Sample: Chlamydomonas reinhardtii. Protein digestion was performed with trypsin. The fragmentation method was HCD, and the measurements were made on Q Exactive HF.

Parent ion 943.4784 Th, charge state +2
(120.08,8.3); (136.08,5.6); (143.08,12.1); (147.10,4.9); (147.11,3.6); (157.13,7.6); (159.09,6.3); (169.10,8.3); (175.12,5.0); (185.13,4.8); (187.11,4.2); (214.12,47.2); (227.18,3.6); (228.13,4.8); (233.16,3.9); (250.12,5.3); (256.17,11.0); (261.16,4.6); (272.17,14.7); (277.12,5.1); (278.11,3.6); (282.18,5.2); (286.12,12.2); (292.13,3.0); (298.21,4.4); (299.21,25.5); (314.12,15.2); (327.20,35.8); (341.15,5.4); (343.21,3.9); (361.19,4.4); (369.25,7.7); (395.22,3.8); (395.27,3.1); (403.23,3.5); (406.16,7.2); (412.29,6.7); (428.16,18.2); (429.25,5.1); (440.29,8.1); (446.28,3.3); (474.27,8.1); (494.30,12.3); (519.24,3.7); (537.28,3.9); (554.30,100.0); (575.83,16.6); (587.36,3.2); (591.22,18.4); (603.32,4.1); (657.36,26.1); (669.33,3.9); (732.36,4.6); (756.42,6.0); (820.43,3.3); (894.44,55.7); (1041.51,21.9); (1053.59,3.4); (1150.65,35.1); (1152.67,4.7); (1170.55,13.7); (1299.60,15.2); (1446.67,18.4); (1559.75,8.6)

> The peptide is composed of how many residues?
Residues: 17.

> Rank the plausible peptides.
AAAILFEEFPQDPNAPR
Chance of being right: 99%
Close rivals: none found

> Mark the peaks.
554.30 (y5) | 894.44 (y8) | 214.12 (b3) | 327.20 (b4) | 299.21 (a4) | 1041.51 (y9) | 1446.67 (y12) | 1299.60 (y11) | 272.17 (y2) | 1170.55 (y10) | 143.08 (b2) | 256.17 (internal AAI) | 1559.75 (y13) | 169.10 (internal AP) | 120.08 (F immonium) | 440.29 (b5) | 369.25 (internal AAIL) | 157.13 (internal AI-CO) | 406.16 (internal FEE) | 412.29 (a5) | 341.15 (internal PQD) | 277.12 (internal FE) | 175.12 (y1) | 185.13 (internal AI) | 261.16 (internal LF) | 298.21 (internal AIL) | 537.28 (y5-NH3) | 233.16 (internal LF-CO) | 343.21 (y3) | 669.33 (y6) | 519.24 (internal LFEE) | 227.18 (internal IL) | 587.36 (b6)

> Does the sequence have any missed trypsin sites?
None present.

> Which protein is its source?
Dynein axonemal heavy chain 7 (CHLRE_02g141606v5, A0A2K3E486), residues 119 to 135; number of other genes with the same peptide: 1.

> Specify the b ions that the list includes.
b2, b3, b4, b5 and b6.

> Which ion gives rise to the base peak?
m/z: 554.30 | Ion: y5 | Description: the last 5 residues (PNAPR), charge 1+